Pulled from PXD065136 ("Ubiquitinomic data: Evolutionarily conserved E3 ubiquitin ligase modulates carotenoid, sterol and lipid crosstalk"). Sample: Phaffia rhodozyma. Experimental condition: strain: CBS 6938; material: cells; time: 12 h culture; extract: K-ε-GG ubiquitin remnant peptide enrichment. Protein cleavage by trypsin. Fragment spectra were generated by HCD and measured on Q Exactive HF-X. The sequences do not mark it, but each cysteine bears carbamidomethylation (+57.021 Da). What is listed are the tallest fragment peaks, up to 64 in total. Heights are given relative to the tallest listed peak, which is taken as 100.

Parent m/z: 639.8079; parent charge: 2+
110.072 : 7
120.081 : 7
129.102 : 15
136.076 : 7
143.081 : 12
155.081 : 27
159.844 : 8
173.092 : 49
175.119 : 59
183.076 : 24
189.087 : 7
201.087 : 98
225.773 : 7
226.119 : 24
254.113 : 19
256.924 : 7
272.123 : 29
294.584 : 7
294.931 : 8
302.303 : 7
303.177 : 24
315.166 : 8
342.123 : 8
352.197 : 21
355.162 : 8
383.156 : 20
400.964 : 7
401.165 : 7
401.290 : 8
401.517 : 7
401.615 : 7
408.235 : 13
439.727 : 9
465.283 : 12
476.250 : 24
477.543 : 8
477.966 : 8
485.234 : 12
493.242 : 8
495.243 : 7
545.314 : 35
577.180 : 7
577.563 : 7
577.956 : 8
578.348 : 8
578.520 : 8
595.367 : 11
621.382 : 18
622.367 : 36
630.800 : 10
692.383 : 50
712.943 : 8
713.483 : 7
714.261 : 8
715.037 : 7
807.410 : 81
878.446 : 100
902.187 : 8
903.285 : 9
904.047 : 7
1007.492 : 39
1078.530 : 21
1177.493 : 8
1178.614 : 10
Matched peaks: 175.12 y1 +R; 303.18 y2 +Q; 545.31 y3 +K[GG]; 692.38 y4 +F; 807.41 y5 +D; 878.45 y6 +A; 439.73 y6++; 1007.49 y7 +E; 1078.53 y8 +A; 201.09 b2 +EA; 272.12 b3 +A; 401.17 b4 +E; 495.24 y7-H2O++; 183.08 b2-H2O; 254.11 b3-H2O; 383.16 b4-H2O; 173.09 a2; 630.80 prec-H2O++; 143.08 internal-AA; 120.08 imm. F
Shortlist:
1. EAAEADFK[GG]QR (high)
Molecular formula: C53H83N17O20 | Mass error: +1.0 ppm | Intensity explained: 60% | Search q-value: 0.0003 | Measured neutral mass: 1277.601 Da | Order taken from the database: E1-A2